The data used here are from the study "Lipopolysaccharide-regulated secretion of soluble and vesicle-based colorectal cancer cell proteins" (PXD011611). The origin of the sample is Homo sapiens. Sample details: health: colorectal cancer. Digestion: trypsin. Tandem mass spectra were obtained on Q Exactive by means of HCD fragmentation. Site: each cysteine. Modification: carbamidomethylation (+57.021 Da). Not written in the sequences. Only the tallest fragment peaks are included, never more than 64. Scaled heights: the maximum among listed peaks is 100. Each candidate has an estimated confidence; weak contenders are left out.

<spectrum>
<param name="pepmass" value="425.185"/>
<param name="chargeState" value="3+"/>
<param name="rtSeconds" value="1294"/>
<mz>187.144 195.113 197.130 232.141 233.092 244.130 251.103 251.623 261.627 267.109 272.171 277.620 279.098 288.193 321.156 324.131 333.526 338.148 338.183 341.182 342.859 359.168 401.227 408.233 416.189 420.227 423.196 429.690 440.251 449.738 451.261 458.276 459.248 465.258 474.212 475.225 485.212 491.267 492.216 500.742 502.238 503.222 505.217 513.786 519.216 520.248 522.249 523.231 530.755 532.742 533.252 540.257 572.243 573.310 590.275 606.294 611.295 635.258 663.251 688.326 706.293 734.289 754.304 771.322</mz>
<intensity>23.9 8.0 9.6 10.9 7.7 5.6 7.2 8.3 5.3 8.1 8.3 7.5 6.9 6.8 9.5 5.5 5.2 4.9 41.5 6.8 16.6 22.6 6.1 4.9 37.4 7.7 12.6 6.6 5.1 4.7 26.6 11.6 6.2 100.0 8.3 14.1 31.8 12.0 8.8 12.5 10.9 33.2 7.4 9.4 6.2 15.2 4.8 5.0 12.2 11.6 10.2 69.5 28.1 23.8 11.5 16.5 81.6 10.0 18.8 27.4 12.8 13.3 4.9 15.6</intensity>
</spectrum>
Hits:
#1 RSDGSCAW[+15.9949]YR [90%]
Molecular formula: C52H76N18O18S
Bond coverage: 6 of 9
Species: Homo sapiens
Precursor neutral mass: 1272.533 Da
Residues whose order the peaks leave open: R1-D3, Y9-R10
Interpreted peaks: 611.295 [y4] | 540.257 [y3] | 338.183 [y2] | 416.189 [b4] | 503.222 [b5] | 485.212 [b5-H2O] | 359.168 [b3] | 663.251 [b6] | 771.322 [y5] | 475.225 [a5] | 734.289 [b7] | 706.293 [a7] | 635.258 [a6] | 321.156 [y2-NH3] | 523.231 [y3-NH3] | 754.304 [y5-NH3] | 522.249 [y3-H2O]